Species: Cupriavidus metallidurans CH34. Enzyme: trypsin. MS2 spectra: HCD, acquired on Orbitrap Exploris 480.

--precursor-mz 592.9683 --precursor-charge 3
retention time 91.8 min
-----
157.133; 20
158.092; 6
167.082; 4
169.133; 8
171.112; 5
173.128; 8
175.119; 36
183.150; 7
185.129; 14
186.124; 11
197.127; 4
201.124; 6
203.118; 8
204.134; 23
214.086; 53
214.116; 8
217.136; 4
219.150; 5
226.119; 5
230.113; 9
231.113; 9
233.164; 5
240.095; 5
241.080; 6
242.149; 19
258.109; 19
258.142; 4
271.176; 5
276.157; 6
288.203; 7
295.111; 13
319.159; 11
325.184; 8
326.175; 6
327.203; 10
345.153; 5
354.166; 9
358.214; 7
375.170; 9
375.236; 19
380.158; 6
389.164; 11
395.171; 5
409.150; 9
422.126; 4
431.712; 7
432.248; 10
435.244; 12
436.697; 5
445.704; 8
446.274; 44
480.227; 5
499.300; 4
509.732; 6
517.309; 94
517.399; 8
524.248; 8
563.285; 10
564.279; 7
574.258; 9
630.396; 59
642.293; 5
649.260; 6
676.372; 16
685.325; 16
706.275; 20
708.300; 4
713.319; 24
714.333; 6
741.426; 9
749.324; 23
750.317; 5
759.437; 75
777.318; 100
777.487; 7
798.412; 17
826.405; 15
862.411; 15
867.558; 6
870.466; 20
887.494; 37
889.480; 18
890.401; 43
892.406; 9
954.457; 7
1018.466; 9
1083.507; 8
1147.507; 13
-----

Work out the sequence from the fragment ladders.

From precursor m/z 592.9683 and charge 3+, the neutral mass comes to 1775.883 Da.

The y ions, taken from the C-terminus, build up from water plus a proton (19.018):
y1 175.119: +156.101 = R
y2 288.203: +113.084 = L/I
y3 375.236: +87.033 = S
y4 446.274: +71.038 = A
y5 517.309: +71.035 = A
y6 630.396: +113.087 = L/I
y7 759.437: +129.041 = E
y8 887.494: +128.057 = Q
Gap from the last y ion to MH+: 889.40 = a gap, left open

b ladder, starting at 1.007 for a proton, read from the N-terminus:
b? 649.260: +648.253 = a gap, left open
b? 706.275: +57.015 = G
b? 777.318: +71.043 = A
b? 890.401: +113.083 = L/I
b? 1018.466: +128.065 = Q
b? 1147.507: +129.041 = E

These steps get as far as <gap 648.253>GALQELAASLR, leaving the gaps open. L stands for leucine or isoleucine, which have the same mass.

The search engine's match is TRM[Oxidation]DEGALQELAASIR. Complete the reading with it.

Gap 648.253 -> TRM[Oxidation]DE (648.254)
Total: 1775.884 Da calculated, 1775.883 Da from the precursor.

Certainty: 99%
Fragment matches: 175.119 -> y1, 288.203 -> y2, 375.236 -> y3, 446.274 -> y4, 517.309 -> y5, 630.396 -> y6, 759.437 -> y7, 887.494 -> y8, 649.260 -> b5, 706.275 -> b6, 777.318 -> b7, 389.164 -> b7²⁺, 890.401 -> b8, 445.704 -> b8²⁺, 1018.466 -> b9, 509.732 -> b9²⁺, 1147.507 -> b10, 574.258 -> b10²⁺, 158.092 -> y1-NH3, 271.176 -> y2-NH3, 358.214 -> y3-NH3, 499.300 -> y5-H2O, 741.426 -> y7-H2O, 870.466 -> y8-NH3, 435.244 -> y8-H2O²⁺, 713.319 -> b7-CH4SO, 380.158 -> b7-H2O²⁺, 826.405 -> b8-CH4SO, 436.697 -> b8-H2O²⁺, 1083.507 -> b10-CH4SO, 749.324 -> a7, 862.411 -> a8, 157.133 -> int AL-CO, 173.128 -> int SI-CO, 185.129 -> int AL, 201.124 -> int SI, 230.113 -> int AAS, 242.149 -> int LQ, 258.109 -> int QE
Likely also present: FM[Oxidation]NVLMLDGK [z=2] - 204.134 -> y2, 295.111 -> b2, 319.159 -> y3, 432.248 -> y4, 563.285 -> y5, 676.372 -> y6, 889.480 -> y8